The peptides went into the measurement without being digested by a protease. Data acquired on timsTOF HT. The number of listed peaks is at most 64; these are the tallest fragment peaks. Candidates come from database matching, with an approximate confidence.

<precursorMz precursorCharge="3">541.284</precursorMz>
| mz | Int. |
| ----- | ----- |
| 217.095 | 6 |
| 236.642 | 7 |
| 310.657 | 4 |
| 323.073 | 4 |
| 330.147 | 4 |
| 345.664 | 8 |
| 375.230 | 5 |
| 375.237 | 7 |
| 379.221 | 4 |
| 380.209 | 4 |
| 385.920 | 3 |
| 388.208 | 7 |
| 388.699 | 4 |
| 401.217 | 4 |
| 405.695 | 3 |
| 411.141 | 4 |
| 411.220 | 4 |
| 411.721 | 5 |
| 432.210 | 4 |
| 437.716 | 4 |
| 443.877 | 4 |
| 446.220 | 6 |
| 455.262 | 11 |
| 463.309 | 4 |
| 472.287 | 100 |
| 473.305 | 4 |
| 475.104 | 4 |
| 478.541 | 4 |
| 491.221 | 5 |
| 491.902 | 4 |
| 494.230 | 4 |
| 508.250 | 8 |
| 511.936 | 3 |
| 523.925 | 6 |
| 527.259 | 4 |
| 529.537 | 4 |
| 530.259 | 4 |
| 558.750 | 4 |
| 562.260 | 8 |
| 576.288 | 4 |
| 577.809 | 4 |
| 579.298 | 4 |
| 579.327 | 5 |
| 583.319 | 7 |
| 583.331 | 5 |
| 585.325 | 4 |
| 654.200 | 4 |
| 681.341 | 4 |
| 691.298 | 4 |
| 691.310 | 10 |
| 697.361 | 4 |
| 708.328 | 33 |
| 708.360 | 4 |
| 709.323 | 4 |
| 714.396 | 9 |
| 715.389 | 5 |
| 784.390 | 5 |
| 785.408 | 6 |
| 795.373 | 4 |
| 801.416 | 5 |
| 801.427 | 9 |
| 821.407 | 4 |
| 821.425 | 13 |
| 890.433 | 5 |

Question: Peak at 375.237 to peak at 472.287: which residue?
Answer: Delta = 97.050; match: proline (P) (residue mass 97.053).

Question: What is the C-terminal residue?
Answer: R, arginine.

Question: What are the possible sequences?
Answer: QIHEAEISNQPLSR (99%)

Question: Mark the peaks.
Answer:
* 345.664 = b6-H2O(2+)
* 375.237 = y3
* 401.217 = y7(2+)
* 446.220 = b8-NH3(2+)
* 455.262 = y4-NH3
* 472.287 = y4
* 491.221 = b4-NH3
* 508.250 = b4
* 562.260 = b5-NH3
* 579.298 = b5
* 583.319 = y5-NH3
* 691.310 = b6-NH3
* 697.361 = y6-NH3
* 708.328 = b6
* 714.396 = y6
* 784.390 = y7-NH3
* 801.416 = y7
* 821.407 = b7
* 890.433 = b8-H2O

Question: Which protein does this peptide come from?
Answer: CUB and zona pellucida-like domain-containing protein 1 (Cuzd1, P70412), residues 555 to 568.